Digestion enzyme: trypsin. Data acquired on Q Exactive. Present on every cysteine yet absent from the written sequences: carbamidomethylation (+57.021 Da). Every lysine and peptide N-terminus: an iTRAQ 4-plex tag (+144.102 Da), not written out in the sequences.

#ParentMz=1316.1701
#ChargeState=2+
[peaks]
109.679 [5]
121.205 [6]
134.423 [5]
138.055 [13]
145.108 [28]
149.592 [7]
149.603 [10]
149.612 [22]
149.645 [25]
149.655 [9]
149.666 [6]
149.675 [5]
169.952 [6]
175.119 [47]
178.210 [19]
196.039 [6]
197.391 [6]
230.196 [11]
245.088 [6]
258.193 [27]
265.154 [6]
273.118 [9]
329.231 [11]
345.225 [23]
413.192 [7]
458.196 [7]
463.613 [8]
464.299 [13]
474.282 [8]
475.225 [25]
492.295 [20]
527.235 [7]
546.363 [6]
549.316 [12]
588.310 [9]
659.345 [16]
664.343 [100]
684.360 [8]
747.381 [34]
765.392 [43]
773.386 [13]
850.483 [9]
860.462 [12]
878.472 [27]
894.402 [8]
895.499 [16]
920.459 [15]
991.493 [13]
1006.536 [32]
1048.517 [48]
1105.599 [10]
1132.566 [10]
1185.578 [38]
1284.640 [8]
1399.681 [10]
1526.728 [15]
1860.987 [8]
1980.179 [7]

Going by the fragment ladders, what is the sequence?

The precursor sits at m/z 1316.1701 with charge 2+, so the neutral mass is 2630.326 Da.

y series from the C-terminal end, starting value H2O + H+ (19.018):
y1 175.119: +156.101 = R
y ion 475.225: +300.106 = a gap that may be H + Y, or N + W (this step gives no order)
y ion 588.310: +113.085 = L/I
y ion 659.345: +71.035 = A
y ion 773.386: +114.041 = N
y ion 920.459: +147.073 = F
y ion 991.493: +71.034 = A
y ion 1048.517: +57.024 = G
y ion 1185.578: +137.061 = H
y ion 1284.640: +99.062 = V
y ion 1526.728: +242.088 = a gap that may be N + Q (this step gives no order)
From the final y ion to the full peptide (MH+): 1104.60 = an open gap

Take a proton (1.007) as the start and read the b series from the N-terminus:
b1 258.193: +257.186 = L/I with the terminal +144.10
b2 345.225: +87.032 = S
b3 492.295: +147.070 = F
b4 549.316: +57.021 = G
b5 664.343: +115.027 = D
b6 765.392: +101.049 = T
b7 878.472: +113.080 = L/I
b8 1006.536: +128.064 = Q
b9 1105.599: +99.063 = V

What the steps support is LSFGDTLQV[gap 242.088]VHGAFNAL[gap 300.106]R; they leave the rest open. Read L as L or I.

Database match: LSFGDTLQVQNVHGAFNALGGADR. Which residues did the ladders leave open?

242.088 = QN (calculated 242.102)
300.106 = GGAD (calculated 300.107)
Total: 2630.332 Da calculated, 2630.326 Da from the precursor.

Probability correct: 99%
Ion assignments: {"145.108": "cleaved tag", "175.119": "y(1)", "230.196": "a(1)", "258.193": "b(1)", "273.118": "y(2)-NH3", "345.225": "b(2)", "413.192": "int(HGAF)", "458.196": "y(5)-NH3", "464.299": "a(3)", "474.282": "b(3)-H2O", "475.225": "y(5)", "492.295": "b(3)", "549.316": "b(4)", "588.310": "y(6)", "659.345": "y(7)", "664.343": "b(5)", "747.381": "b(6)-H2O", "765.392": "b(6)", "773.386": "y(8)", "850.483": "a(7)", "860.462": "b(7)-H2O", "878.472": "b(7)", "920.459": "y(9)", "991.493": "y(10)", "1006.536": "b(8)", "1048.517": "y(11)", "1105.599": "b(9)", "1185.578": "y(12)", "1284.640": "y(13)", "1526.728": "y(15)"}